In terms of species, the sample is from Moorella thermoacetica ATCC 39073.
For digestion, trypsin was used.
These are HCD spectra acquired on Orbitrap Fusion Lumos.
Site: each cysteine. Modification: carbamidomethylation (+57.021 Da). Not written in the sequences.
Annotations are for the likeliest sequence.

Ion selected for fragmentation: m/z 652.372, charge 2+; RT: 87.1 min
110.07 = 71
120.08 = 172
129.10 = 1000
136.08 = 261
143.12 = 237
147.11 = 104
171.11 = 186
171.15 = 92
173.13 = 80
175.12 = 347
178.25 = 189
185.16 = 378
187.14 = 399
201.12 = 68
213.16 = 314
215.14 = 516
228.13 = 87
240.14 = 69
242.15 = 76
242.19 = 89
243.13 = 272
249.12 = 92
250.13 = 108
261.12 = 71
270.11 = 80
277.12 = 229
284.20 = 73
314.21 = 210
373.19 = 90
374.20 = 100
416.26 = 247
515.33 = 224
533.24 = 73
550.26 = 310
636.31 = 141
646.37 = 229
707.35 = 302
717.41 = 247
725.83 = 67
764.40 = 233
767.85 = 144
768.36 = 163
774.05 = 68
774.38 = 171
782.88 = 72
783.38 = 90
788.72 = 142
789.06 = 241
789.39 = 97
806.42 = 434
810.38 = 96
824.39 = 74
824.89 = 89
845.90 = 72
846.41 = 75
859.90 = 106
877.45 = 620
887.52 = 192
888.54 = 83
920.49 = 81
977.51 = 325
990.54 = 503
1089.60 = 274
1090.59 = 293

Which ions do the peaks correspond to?
120.08,Imm-F
175.12,y1
187.14,a2
215.14,b2
242.15,internal-AVA
284.20,internal-VLA
314.21,b3
636.31,y5
707.35,y6
789.39,y7-NH3
806.42,y7
877.45,y8
990.54,y9
1089.60,y10

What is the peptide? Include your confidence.
TLVLAVANEFAR
Reliability: 0.99

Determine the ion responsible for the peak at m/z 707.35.
For m/z 707.35, the assignment is y6: the last 6 residues (ANEFAR), charge 1+.

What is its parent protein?
Chromosomal replication initiator protein DnaA (dnaA, Q2RMJ7), residues 42 to 53; it is shared, with other genes numbering 1.

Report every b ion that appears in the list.
b2 and b3.

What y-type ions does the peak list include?
y1, y5, y6, y7, y8, y9 and y10.